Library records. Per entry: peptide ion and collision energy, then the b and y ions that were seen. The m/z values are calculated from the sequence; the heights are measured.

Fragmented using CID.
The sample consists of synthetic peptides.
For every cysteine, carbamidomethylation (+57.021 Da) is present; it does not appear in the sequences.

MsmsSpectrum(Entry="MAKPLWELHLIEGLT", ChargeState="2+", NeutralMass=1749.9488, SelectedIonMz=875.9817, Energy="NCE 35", mz_array=[331.180, 419.214, 532.298, 541.317, 553.794, 610.336, 645.382, 666.878, 727.396, 731.400, 759.911, 774.943, 782.441, 816.453, 856.439, 895.525, 969.523, 1024.567, 1106.582, 1210.647, 1219.666, 1332.750, 1420.783], intensity_array=[1, 2, 1, 2, 1, 2, 1, 4, 4, 23, 33, 6, 5, 100, 3, 2, 4, 3, 3, 2, 4, 10, 13], label=["b3+", "y4+", "y5+", "b5+", "b9++", "b10++", "y6+", "b11++", "b6+", "b12++", "b13++", "y13++", "y7+", "b14++", "b7+", "y8+", "b8+", "y9+", "b9+", "y10+", "b10+", "b11+", "y12+"])

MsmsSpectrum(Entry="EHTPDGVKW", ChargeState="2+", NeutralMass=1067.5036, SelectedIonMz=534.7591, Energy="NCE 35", mz_array=[205.097, 267.109, 333.192, 368.156, 432.261, 470.238, 489.282, 580.236, 701.362, 736.326, 802.409, 864.421], intensity_array=[4, 3, 5, 3, 2, 3, 4, 2, 100, 5, 8, 2], label=["y1+", "b2+", "y2+", "b3+", "y3+", "y8++", "y4+", "b5+", "y6+", "b7+", "y7+", "b8+"])

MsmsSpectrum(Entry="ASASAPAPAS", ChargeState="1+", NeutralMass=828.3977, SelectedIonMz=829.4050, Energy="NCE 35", mz_array=[274.140, 345.177, 388.183, 442.230, 485.235, 513.267, 556.273, 600.299, 653.325, 671.336, 724.362, 758.368], intensity_array=[21, 1, 2, 100, 3, 15, 47, 9, 4, 7, 40, 1], label=["y3+", "y4+", "b5+", "y5+", "b6+", "y6+", "b7+", "y7+", "b8+", "y8+", "b9+", "y9+"])

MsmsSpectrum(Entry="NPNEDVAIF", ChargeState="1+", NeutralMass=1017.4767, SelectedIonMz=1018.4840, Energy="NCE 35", mz_array=[455.188, 570.215, 669.284, 693.345, 740.321, 807.388, 853.405, 904.441], intensity_array=[5, 9, 20, 2, 33, 2, 100, 8], label=["b4+", "b5+", "b6+", "y6+", "b7+", "y7+", "b8+", "y8+"])

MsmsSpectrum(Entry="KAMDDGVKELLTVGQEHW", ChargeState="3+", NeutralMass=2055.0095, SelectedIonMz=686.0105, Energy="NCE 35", mz_array=[205.097, 331.180, 342.156, 359.165, 378.177, 423.213, 428.701, 446.207, 471.199, 485.243, 487.734, 541.785, 544.276, 561.234, 599.257, 600.818, 606.306, 618.255, 651.342, 656.279, 670.354, 700.876, 717.324, 729.387, 748.399, 755.347, 793.416, 805.912, 845.419, 856.395, 857.938, 863.426, 926.467, 928.946, 964.465, 969.479, 974.461, 1082.563, 1087.545, 1200.629, 1211.605], intensity_array=[1, 3, 9, 1, 1, 1, 4, 14, 7, 6, 8, 1, 21, 19, 9, 25, 3, 34, 21, 100, 11, 22, 55, 9, 24, 52, 8, 24, 14, 98, 52, 9, 29, 26, 66, 33, 4, 10, 4, 3, 5], label=["y1+", "b3+", "y2+", "b7++", "y6++", "b8++", "y7++", "b4+", "y3+", "y8++", "b9++", "y9++", "b10++", "b5+", "y4+", "b11++", "y10++", "b6+", "b12++", "y5+", "y11++", "b13++", "b7+", "b14++", "y13++", "y6+", "b15++", "y14++", "b8+", "y7+", "b16++", "y15++", "b17++", "y16++", "y17++", "y8+", "b9+", "y9+", "b10+", "b11+", "y10+"])